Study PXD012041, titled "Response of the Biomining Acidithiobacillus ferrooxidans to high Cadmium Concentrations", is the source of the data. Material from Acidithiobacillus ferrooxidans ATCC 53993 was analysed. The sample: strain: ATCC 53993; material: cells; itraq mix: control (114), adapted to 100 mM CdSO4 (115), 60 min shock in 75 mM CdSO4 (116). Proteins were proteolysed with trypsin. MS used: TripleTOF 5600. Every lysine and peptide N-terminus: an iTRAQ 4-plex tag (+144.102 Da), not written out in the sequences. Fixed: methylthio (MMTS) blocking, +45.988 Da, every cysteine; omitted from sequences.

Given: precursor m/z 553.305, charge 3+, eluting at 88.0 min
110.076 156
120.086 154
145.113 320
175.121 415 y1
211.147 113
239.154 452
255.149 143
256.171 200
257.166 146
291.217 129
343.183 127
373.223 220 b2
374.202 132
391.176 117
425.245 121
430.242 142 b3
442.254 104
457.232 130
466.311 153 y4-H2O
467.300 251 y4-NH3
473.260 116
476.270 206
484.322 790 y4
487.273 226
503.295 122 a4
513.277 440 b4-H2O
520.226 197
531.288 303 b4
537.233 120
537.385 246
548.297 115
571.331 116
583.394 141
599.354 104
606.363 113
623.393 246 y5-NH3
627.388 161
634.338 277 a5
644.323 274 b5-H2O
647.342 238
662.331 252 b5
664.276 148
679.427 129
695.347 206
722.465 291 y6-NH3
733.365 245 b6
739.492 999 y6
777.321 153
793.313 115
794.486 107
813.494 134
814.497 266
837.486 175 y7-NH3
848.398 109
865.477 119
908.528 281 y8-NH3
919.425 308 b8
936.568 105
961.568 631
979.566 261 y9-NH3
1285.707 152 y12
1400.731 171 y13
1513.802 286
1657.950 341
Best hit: LDGTMAADVRPLVR, probability 99%
PTMs: only the fixed ones; Chemical formula: C68[13C]3H124N21[15N]O21S; Share of listed intensity explained: 47%; Taxon: Acidithiobacillus ferrooxidans